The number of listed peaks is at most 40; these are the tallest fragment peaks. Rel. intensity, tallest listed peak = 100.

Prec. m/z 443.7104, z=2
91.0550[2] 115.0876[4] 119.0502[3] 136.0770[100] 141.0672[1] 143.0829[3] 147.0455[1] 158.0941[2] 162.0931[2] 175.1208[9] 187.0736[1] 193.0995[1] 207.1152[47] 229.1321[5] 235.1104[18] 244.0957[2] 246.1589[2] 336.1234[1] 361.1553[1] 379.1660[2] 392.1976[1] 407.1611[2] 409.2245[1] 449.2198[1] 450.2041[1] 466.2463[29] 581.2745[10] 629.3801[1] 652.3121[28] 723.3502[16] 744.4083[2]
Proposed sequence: YAADGYAR
Confidence in the match: secure, 99%
Alternatives: none in contention
Theoretical neutral mass: 885.3981 Da | Cleavages seen: 7 of 7 | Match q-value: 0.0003 | Precursor neutral mass: 885.406 Da | Order not shown by the fragments: none
Fragment assignments:
y1 +R 175.1208
y2 +A 246.1589
y3 +Y 409.2245
y4 +G 466.2463
y5 +D 581.2745
y6 +A 652.3121
y7 +A 723.3502
b2 +YA 235.1104
y1-NH3 158.0941
y2-NH3 229.1321
y3-NH3 392.1976
y4-NH3 449.2198
a2 207.1152
int. AA-CO 115.0876
int. AA 143.0829
int. AD 187.0736
int. ADG 244.0957
int. DGY 336.1234
int. ADGY 407.1611
imm. Y 136.0770

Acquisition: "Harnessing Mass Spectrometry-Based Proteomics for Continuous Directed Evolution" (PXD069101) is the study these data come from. Sample from Saccharomyces cerevisiae. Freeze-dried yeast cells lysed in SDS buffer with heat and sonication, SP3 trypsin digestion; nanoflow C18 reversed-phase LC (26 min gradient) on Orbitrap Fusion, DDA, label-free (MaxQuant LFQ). Experimental condition: method: nano C18 LC, Orbitrap Fusion DDA, label-free. Digestion was done with trypsin. How were the ions fragmented? By HCD.